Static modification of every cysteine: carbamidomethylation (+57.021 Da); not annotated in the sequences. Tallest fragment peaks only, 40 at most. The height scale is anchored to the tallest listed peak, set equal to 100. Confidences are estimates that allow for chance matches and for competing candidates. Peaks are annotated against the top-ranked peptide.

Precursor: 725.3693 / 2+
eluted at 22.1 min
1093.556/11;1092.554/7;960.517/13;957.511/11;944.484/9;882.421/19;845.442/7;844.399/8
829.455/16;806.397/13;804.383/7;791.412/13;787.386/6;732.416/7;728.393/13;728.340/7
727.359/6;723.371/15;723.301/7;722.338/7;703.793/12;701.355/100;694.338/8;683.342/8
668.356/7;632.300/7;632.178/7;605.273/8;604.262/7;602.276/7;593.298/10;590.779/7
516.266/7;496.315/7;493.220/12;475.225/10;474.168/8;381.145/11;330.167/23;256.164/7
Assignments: 701.355 [y7+], 829.455 [y8+ +K], 957.511 [y9+ +Q], 330.167 [b3+ +DLT], 493.220 [b4+ +Y], 683.342 [y7-H2O+], 475.225 [b4-H2O+], 604.262 [b5-NH3+]
Assignment: DLTYQKPPSSSAR (confidence 90%)
Elemental formula: C62H100N18O22
Precursor mass error: -1.3 ppm
Bond coverage: 4 of 12
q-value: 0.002
Neutral mass: 1448.724 Da
Order not shown by the fragments: D1-T3, P7-R13

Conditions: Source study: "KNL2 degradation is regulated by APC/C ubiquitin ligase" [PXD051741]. The sample derives from Arabidopsis thaliana. Sample details: extract: IgG bead affinity purification, in-gel tryptic digest. Proteolysis: trypsin. Instrument: maXis.